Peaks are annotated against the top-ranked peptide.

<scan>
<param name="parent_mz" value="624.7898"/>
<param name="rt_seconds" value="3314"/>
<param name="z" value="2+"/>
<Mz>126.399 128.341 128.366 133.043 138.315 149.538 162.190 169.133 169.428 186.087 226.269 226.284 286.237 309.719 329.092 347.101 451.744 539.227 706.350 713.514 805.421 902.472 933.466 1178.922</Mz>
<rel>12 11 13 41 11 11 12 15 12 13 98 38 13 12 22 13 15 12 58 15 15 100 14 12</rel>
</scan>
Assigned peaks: 902.47 (y8), 706.35 (y6), 133.04 (C(cam) immonium), 329.09 (b3-18), 805.42 (y7), 451.74 (y8^2+), 347.10 (b3)
Peptide call: EGC(+57.02)PVMESAIR, 90%
Mods: carbamidomethylation on C3 | Chemical formula: C50H85N15O18S2 | Theoretical neutral mass: 1247.5638 Da | Share of listed intensity explained: 45% | Bonds covered: 3 of 10 | Protein: Uncharacterized protein (CHLRE_03g151650v5, A0A2K3DVQ6) | Position in protein: 97-107 | Precursor neutral mass: 1247.565 Da

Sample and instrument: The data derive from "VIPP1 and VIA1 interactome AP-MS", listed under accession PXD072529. Organisms in this study: Synechocystis sp. PCC 6803 and Chlamydomonas reinhardtii. Experimental condition: extract: co-immunoprecipitation eluate, in-gel trypsin digest. Cleaved with trypsin. Precursors were fragmented using HCD.